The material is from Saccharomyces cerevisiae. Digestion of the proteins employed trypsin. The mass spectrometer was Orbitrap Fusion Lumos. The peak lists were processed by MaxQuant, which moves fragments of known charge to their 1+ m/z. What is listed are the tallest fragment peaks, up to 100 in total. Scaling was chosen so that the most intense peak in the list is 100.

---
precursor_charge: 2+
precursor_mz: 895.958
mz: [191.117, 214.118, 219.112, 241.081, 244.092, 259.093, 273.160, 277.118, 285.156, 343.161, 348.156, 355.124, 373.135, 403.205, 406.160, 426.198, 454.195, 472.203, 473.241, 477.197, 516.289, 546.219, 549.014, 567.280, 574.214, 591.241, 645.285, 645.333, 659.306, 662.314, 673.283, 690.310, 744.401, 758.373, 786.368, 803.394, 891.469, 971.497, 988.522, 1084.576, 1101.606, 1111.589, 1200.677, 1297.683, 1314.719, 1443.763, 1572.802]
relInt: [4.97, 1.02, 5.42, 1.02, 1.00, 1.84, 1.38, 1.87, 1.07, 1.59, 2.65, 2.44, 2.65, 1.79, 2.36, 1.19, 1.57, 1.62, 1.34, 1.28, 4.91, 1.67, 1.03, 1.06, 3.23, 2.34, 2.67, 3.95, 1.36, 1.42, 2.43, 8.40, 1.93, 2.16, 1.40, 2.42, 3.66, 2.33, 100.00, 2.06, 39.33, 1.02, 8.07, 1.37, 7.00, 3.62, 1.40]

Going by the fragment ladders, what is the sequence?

The precursor is at m/z 895.958, its charge is 2+, and its neutral mass is 1789.901 Da.

From a start of water plus a proton (19.018), the y ions read from the C-terminal end:
y? 403.205: +384.187 = residues left unassigned
y? 516.289: +113.084 = L/I
y? 645.333: +129.044 = E
y? 744.401: +99.068 = V
y? 891.469: +147.068 = F
y? 988.522: +97.053 = P
y? 1101.606: +113.084 = L/I
y? 1200.677: +99.071 = V
y? 1314.719: +114.042 = N
y? 1443.763: +129.044 = E
y? 1572.802: +129.039 = E
Taking the last y ion from MH+ leaves 218.11 = a gap (could be A + F, in either order)

The b ladder begins at 1.007 (a proton) and is read from the N-terminus:
b2 219.112: +218.105 = a gap (could be A + F, in either order)
b3 348.156: +129.044 = E
b4 477.197: +129.041 = E
b5 591.241: +114.044 = N
b6 690.310: +99.069 = V
b7 803.394: +113.084 = L/I

From these steps alone: <gap 218.105>EENVLPFVEL<gap 384.187>. Any L could be I.

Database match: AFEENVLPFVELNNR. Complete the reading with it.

The gap of 218.105 is AF, calculated 218.106.
The gap of 384.187 is NNR, calculated 384.187.
Total: 1789.900 Da calculated, 1789.901 Da from the precursor.

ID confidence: 0.99
Peaks accounted for: {"a2": 191.117, "internal NV": 214.118, "b2": 219.112, "internal EE-H2O": 241.081, "internal EN": 244.092, "internal EE": 259.093, "internal FE": 277.118, "internal ENV": 343.161, "b3": 348.156, "internal EEN-H2O": 355.124, "internal EEN": 373.135, "y3": 403.205, "internal FEE": 406.160, "internal EENV": 472.203, "internal PFVE": 473.241, "b4": 477.197, "y4": 516.289, "b5-NH3": 574.214, "b5": 591.241, "y5": 645.333, "a6": 662.314, "b6-NH3": 673.283, "b6": 690.310, "y6": 744.401, "b7-NH3": 786.368, "b7": 803.394, "y7": 891.469, "y8-NH3": 971.497, "y8": 988.522, "y9-NH3": 1084.576, "y9": 1101.606, "y10": 1200.677, "y11-NH3": 1297.683, "y11": 1314.719, "y12": 1443.763, "y13": 1572.802}